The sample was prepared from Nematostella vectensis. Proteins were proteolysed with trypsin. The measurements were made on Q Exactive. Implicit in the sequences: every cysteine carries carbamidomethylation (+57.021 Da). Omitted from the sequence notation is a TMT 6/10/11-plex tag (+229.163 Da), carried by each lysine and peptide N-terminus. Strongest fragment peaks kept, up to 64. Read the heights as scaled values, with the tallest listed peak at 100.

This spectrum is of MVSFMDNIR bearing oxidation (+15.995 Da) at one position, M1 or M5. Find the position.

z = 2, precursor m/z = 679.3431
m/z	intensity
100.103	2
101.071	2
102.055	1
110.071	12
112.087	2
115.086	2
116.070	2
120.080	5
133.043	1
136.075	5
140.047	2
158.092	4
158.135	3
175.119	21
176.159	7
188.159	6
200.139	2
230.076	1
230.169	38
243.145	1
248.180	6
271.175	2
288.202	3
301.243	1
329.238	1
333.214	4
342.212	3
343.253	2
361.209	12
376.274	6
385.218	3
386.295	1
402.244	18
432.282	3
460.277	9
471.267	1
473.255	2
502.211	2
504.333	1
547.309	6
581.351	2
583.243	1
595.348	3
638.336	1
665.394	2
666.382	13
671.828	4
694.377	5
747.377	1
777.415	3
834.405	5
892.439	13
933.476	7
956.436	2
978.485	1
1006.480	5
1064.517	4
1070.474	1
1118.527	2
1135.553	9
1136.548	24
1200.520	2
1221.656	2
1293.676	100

Compatible with b1 at 361.209, b2 at 460.277 and b3 at 547.309: M5. Not compatible: M1. The residue carrying it is M5: MVSFM(+15.99)DNIR.

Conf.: 0.99
Peak annotations: 112.087 imm. R-NH3; 120.080 imm. F; 158.092 y1-NH3; 175.119 y1; 230.169 cleaved tag; 271.175 y2-NH3; 288.202 y2; 333.214 a1; 361.209 b1; 385.218 y3-NH3; 402.244 y3; 432.282 a2; 460.277 b2; 547.309 b3; 666.382 a4; 694.377 b4; 747.377 y6-CH4SO; 777.415 b5-CH4SO; 834.405 y7-CH4SO; 892.439 b6-CH4SO; 933.476 y8-CH4SO; 956.436 b6; 1006.480 b7-CH4SO; 1070.474 b7